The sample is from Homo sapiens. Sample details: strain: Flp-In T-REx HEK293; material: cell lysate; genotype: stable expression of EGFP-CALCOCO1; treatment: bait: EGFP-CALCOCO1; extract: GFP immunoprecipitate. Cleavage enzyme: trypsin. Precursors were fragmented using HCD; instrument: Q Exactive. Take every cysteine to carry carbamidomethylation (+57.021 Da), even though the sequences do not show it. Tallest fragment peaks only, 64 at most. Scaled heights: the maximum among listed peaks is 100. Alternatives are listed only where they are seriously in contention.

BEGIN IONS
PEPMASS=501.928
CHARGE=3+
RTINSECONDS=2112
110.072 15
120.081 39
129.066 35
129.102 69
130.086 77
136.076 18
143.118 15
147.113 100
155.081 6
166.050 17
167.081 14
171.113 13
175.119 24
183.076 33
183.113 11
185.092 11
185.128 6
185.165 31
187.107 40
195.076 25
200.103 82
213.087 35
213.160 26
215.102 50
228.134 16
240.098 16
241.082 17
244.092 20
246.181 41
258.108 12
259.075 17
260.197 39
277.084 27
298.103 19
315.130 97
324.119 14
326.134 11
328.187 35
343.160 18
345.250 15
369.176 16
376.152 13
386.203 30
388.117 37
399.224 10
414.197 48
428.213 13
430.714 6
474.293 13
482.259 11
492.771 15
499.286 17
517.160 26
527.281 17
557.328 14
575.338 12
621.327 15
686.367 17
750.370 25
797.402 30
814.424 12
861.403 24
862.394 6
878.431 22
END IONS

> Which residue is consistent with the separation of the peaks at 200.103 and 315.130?
The two peaks differ by 115.027; this matches aspartate (D), residue mass 115.027.

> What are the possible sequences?
AQDVLVQEM[+15.9949]EVVK, probability 0.99

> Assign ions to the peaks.
129.102 [y1-H2O], 130.086 [y1-NH3], 147.113 [y1], 183.076 [b2-NH3], 200.103 [b2], 246.181 [y2], 298.103 [b3-NH3], 315.130 [b3], 328.187 [int. DVL], 343.160 [int. QDV], 345.250 [y3], 376.152 [int. M[+15.9949]EV], 386.203 [a4], 414.197 [b4], 430.714 [y7-H2O^2], 474.293 [y4], 499.286 [a5], 527.281 [b5], 557.328 [y5-CH4SO], 621.327 [y5], 686.367 [y6-CH4SO], 750.370 [y6], 814.424 [y7-CH4SO], 861.403 [y7-NH3], 878.431 [y7]

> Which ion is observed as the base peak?
mz=147.113; ion=y1; description=the last residue (K), charge 1+

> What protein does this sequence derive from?
Cell division cycle 5-like protein (CDC5L, Q99459), residues 632 to 644.